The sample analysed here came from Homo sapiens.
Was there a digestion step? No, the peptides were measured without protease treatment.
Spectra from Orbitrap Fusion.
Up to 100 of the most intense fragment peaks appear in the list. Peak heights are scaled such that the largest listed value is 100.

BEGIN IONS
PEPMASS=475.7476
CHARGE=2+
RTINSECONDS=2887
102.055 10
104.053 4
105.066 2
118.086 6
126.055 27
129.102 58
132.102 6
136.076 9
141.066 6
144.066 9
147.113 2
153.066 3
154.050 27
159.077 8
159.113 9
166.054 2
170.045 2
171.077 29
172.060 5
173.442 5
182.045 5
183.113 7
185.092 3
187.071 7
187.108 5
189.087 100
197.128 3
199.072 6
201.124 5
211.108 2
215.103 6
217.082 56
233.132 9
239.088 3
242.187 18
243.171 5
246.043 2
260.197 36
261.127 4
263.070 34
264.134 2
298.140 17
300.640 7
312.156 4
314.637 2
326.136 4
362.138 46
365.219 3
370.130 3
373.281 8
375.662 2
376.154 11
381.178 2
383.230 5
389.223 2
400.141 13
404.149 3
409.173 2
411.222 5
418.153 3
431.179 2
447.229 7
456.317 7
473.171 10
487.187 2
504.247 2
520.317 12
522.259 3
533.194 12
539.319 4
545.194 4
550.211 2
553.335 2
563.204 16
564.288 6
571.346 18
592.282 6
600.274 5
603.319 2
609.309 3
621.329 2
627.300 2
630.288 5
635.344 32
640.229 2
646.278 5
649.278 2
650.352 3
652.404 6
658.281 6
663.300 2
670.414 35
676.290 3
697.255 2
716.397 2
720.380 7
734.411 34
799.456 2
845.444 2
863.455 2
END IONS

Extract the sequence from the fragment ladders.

Charge 2+ and m/z 475.7476 put the neutral mass of the precursor at 949.481 Da.

From the C-terminus, the y series, with water plus one proton (19.018) as its origin:
y1 132.102: +113.084 = L/I
y2 260.197: +128.095 = K
y3 373.281: +113.084 = L/I
y4 520.317: +147.036 = M(+15.99)
y5 635.344: +115.027 = D
y6 734.411: +99.067 = V
y7 863.455: +129.044 = E
Mass difference, last y ion to MH+: 87.03 = S

Reading from the N-terminal end, the b series starts at a proton (1.007):
b2 217.082: +216.075 = tentatively C + L/I, or D + T, or E + S, order unknown
b4 431.179: +214.097 = tentatively D + V, order unknown

Answer: the peptide is SEVDM(ox)LKI, with calculated mass 949.479 Da. Caveat: nothing in these steps tells L from I.

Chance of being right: 0.99
Interpreted peaks: a(2) = 189.087; b(2) = 217.082; internal VDM(ox) = 362.138; y(2) = 260.197; y(6)-CH4SO = 670.414; y(6) = 734.411; y(5) = 635.344; y(2)-H2O = 242.187; y(5)-CH4SO = 571.346; b(3)-H2O = 298.140; y(4) = 520.317; internal DM(ox)L = 376.154; imm(E) = 102.055; y(3) = 373.281; y(4)-CH4SO = 456.317; b(2)-H2O = 199.072; y(1) = 132.102; y(2)-NH3 = 243.171; imm(M) = 104.053; internal M(ox)LK = 389.223; y(7)-CH4SO = 799.456; y(7)-H2O = 845.444; y(6)-H2O = 716.397; b(4) = 431.179; y(7) = 863.455; b(6)-CH4SO = 627.300; internal DM(ox)LK = 504.247